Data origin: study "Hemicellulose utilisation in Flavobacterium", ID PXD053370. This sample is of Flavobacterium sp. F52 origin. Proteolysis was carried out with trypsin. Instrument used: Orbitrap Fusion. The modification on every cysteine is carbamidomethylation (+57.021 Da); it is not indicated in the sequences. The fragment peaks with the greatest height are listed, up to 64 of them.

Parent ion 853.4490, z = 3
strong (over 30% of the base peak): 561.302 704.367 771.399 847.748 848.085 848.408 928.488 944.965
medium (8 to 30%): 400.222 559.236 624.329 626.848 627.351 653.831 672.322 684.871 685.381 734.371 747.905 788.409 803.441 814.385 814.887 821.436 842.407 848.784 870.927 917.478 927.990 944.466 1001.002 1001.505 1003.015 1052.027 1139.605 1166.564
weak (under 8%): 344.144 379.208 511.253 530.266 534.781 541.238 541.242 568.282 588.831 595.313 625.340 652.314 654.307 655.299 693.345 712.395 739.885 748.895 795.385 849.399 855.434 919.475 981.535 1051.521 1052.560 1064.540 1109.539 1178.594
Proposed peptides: {"VPNAEIFPISALQNFNVPEVFGR": "almost certain"}
Theoretical neutral mass: 2557.3329 Da
Mass error: -3.0 ppm
Explained intensity: 22%
Cleavages seen: 12 of 22
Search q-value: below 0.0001
From protein: GTPase Era (era, A0A444W111)
Order not shown by the fragments: V1-E5, P8-I9, S10-A11, P18-V20, F21-R23
Peak identities: y3 +FGR = 379.208; y6 +PEV = 704.367; y7 +V = 803.441; y8 +N = 917.478; y9 +F = 1064.540; y10 +N = 1178.594; y11^2 +Q = 653.831; b5 = 511.253; b6 +I = 624.329; b7 +F = 771.399; b9 +PI = 981.535; b11 +SA = 1139.605